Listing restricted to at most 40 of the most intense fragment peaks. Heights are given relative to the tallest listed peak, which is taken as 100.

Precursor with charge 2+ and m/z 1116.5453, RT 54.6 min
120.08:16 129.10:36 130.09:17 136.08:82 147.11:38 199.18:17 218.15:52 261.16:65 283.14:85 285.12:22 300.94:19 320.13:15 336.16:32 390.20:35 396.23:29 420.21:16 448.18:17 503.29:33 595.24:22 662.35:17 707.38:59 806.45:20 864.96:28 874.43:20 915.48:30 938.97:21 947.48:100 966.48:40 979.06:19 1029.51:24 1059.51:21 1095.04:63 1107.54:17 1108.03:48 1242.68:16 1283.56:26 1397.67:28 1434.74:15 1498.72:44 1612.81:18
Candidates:
1. (+43.01)-ATSYEMTYIVRPDLESDAK: low
Ion assignments: 136.08 (imm(Y)) | 218.15 (y2) | 1108.03 (precursor-NH3++) | 147.11 (y1) | 129.10 (y1-H2O) | 285.12 (b3-H2O) | 595.24 (b5) | 1059.51 (y18++) | 874.43 (y8) | 1107.54 (precursor-H2O++) | 130.09 (y1-NH3) | 662.35 (y6) | 448.18 (b4-H2O) | 420.21 (y4) | 1242.68 (y11)

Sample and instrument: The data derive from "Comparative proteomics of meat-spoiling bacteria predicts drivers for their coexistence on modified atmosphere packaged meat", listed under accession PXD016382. Experimental condition: material: bacterial cells; medium: meat simulation medium; time: exponential growth phase. Cleaved with trypsin. MS2 spectra: HCD, acquired on Q Exactive HF-X.